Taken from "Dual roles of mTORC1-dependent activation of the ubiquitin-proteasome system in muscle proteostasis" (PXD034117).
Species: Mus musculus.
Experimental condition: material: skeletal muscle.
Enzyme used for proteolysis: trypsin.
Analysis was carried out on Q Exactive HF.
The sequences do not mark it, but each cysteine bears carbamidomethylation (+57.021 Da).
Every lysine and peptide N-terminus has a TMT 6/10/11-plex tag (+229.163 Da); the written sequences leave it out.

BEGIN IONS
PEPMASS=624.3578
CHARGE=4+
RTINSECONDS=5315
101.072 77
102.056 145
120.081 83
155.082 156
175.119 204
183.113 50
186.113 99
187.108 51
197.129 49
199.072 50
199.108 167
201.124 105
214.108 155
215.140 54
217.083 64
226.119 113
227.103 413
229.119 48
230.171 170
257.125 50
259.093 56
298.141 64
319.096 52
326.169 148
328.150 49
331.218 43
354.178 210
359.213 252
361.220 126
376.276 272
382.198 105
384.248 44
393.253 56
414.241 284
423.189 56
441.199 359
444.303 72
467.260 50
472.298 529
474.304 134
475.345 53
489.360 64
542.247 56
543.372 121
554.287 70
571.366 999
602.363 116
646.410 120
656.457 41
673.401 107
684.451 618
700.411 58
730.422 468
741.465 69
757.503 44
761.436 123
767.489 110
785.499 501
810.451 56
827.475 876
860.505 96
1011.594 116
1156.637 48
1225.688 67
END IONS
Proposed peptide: ELVITPEVDLSEIPGAQISVR - confident, 99%
Modifications: only the fixed ones
Protein match: Titin (Ttn, A2ASS6)
Position in protein: 29345-29365
Taxon: Mus musculus
Observed mass: 2493.402 Da
Stretches of unproven order: P6-E7, V8-D9, S11-I13, S19-V20
Assigned peaks:
- imm. Q, 101.072
- imm. E, 102.056
- PG internal, 155.082
- y1+, 175.119
- LS-H2O internal, 183.113
- SV internal, 187.108
- IT-H2O internal, 197.129
- SE-H2O internal, 199.072
- TP internal, 199.108
- LS internal, 201.124
- IT internal, 215.140
- SE internal, 217.083
- PGA internal, 226.119
- PE internal, 227.103
- EV internal, 229.119
- cleaved tag, 230.171
- GAQ internal, 257.125
- PEV internal, 326.169
- TPE internal, 328.150
- a1+, 331.218
- PGAQ internal, 354.178
- b1+, 359.213
- y3+, 361.220
- y8++, 414.241
- PEVD internal, 441.199
- a2+, 444.303
- PGAQI internal, 467.260
- b2+, 472.298
- y4+, 474.304
- a3+, 543.372
- PEVDL internal, 554.287
- b3+, 571.366
- y5+, 602.363
- a4+, 656.457
- y6+, 673.401
- b4+, 684.451
- y7+, 730.422
- a5+, 757.503
- b5-H2O+, 767.489
- b5+, 785.499
- y8-NH3+, 810.451
- y8+, 827.475
- b7+, 1011.594
- y11+, 1156.637
- b9+, 1225.688